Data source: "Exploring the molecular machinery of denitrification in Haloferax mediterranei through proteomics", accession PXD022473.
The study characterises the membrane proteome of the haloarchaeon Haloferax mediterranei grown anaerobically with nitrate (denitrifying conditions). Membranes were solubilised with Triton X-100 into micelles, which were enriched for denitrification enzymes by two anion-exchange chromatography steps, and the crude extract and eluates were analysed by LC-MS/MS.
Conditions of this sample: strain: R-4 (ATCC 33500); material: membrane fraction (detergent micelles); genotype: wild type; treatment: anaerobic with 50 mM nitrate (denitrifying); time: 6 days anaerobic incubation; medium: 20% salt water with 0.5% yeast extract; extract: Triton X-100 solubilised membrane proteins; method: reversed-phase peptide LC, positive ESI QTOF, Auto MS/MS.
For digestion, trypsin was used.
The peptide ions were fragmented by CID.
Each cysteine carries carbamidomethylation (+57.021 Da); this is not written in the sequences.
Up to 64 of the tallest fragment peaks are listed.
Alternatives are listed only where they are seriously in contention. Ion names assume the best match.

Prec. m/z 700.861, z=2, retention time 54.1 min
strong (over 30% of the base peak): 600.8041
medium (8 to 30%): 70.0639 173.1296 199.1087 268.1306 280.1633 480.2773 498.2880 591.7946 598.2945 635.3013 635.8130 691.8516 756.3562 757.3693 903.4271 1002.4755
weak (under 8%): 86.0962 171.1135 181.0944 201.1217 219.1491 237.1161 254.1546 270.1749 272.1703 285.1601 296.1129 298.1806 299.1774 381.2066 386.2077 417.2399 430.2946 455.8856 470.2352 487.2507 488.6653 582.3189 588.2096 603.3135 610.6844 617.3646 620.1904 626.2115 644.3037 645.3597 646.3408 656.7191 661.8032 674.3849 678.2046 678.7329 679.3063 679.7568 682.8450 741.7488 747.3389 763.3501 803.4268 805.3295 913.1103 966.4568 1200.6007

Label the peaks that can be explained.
{"y2": 272.1703, "y3": 386.2077, "y5": 598.2945, "y7": 756.3562, "y8": 903.4271, "y11": 1200.6007, "y11++": 600.8041, "b2": 201.1217, "b3": 298.1806, "b5": 498.2880, "b6": 645.3597, "b8": 803.4268, "y11-H2O++": 591.7946, "y12-NH3++": 635.8130, "b3-H2O": 280.1633, "b4-H2O": 381.2066, "b5-H2O": 480.2773, "a2": 173.1296, "a6": 617.3646, "precursor-H2O++": 691.8516, "internal-PT-CO": 171.1135, "internal-PT-H2O": 181.0944, "internal-PT": 199.1087, "internal-PTVFGT": 603.3135, "imm. P": 70.0639, "imm. L/I": 86.0962}

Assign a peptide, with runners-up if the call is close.
LSPTVFGTPDNPR (confidence 99%)

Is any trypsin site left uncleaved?
Zero missed sites.